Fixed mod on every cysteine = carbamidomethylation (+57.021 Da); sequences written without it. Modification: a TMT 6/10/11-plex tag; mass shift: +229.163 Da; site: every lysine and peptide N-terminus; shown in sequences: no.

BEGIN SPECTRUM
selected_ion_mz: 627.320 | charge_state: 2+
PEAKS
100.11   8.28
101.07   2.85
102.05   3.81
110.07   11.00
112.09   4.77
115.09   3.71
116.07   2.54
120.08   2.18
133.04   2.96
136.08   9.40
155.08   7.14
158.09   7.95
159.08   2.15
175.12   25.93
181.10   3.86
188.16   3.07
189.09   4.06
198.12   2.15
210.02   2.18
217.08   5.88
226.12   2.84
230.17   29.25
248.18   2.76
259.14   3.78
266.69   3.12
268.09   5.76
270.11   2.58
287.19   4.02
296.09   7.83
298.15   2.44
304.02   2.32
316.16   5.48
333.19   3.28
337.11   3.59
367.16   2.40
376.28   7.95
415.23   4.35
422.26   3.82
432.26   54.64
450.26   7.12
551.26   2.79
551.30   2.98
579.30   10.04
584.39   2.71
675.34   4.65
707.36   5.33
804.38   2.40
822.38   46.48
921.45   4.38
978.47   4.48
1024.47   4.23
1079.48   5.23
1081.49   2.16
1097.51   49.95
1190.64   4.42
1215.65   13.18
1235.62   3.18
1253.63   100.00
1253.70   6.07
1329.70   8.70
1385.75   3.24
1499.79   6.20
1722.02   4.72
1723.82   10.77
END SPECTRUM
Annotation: y1 +R (175.12), y3 +GT (333.19), y4 +V (432.26), y6 +QD (675.34), y7 +E (804.38), b1 +G (287.19), b2 +Y (450.26), b3 +E (579.30), b4 +Q (707.36), b5 +D (822.38), b6 +V (921.45), b7 +G (978.47), y1-NH3 (158.09), y2-NH3 (259.14), y3-NH3 (316.16), y4-NH3 (415.23), a2 (422.26), a3 (551.30), precursor (1253.63), Q immonium (101.07), E immonium (102.05), R-NH3 immonium (112.09), Y immonium (136.08), tag ion (230.17)
Putative IDs:
1) GYEQDVGTR, confident
Modifications: only the fixed ones
Chemical formula: C50[13C]4H85N14[15N]O19
Matched intensity: 60%
Protein match: Alpha-N-acetylgalactosaminide alpha-2,6-sialyltransferase 1 (ST6GALNAC1, Q9NSC7)
Position in protein: 399-407
Protein's organism: Homo sapiens
Order not fixed by the main ion series: none

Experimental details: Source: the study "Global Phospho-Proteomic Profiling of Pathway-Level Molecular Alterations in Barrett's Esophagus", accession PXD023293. The sample was prepared from Homo sapiens. Sample conditions: material: esophageal biopsy; multiplexed: Barrett's esophagus, paired adjacent normal and non-Barrett's control biopsies. Protein cleavage by trypsin. The experiment used Q Exactive HF-X as its mass spectrometer. These are deconvoluted peaks, so an ion of higher charge, the precursor included, can appear at its 1+ m/z.